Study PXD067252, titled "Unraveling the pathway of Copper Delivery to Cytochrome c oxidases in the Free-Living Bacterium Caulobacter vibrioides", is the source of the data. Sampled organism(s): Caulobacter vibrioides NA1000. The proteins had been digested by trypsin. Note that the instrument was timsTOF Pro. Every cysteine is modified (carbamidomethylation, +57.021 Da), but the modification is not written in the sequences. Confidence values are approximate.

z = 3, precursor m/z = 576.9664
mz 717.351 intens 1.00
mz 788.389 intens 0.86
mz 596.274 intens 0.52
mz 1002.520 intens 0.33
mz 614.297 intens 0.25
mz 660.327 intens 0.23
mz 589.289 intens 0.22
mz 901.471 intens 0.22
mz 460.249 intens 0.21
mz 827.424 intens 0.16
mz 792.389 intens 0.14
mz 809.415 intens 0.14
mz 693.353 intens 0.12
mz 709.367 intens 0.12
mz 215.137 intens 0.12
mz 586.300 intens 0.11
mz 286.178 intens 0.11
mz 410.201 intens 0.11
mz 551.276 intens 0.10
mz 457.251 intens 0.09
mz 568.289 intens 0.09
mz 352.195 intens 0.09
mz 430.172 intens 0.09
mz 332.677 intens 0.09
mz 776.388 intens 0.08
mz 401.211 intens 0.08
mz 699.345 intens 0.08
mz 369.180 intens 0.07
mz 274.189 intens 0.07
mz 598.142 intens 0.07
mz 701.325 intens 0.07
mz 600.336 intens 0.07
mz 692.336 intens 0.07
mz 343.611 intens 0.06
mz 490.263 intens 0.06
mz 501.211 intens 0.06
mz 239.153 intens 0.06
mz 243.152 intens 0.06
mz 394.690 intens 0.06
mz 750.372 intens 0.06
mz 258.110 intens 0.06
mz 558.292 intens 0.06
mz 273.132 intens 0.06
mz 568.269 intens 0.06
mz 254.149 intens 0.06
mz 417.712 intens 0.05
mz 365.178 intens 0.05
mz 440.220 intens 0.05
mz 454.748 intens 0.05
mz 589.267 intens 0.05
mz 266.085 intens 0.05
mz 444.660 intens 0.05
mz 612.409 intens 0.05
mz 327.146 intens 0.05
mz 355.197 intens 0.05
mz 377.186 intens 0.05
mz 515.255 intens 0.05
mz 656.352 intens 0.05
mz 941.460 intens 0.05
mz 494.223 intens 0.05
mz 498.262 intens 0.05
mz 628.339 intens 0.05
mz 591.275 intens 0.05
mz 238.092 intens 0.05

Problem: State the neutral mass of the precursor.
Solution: Using (m/z − 1.00728) × 3, the mass is 1727.877 Da.

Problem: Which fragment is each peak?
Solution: y2 274.189, y4 460.249, y5 589.289, y6 660.327, y7 717.351, y8 788.389, y9 901.471, y10 1002.520, b5 614.297, y7-H2O 699.345, b4-H2O 410.201, b5-H2O 596.274, b6-H2O 709.367, a2 215.137, a3 286.178, a5 586.300, internal GAE 258.110

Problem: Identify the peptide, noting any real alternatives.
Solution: EIANWITLAGAEADVR - 99%

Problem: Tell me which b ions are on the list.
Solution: b5.

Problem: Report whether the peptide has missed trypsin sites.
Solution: It has none.

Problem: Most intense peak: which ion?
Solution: The ion y7 accounts for m/z 717.351: the last 7 residues (GAEADVR), charge 1+.

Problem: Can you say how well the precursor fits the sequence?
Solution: Against the calculated m/z of 576.9687, the error is -4.0 ppm.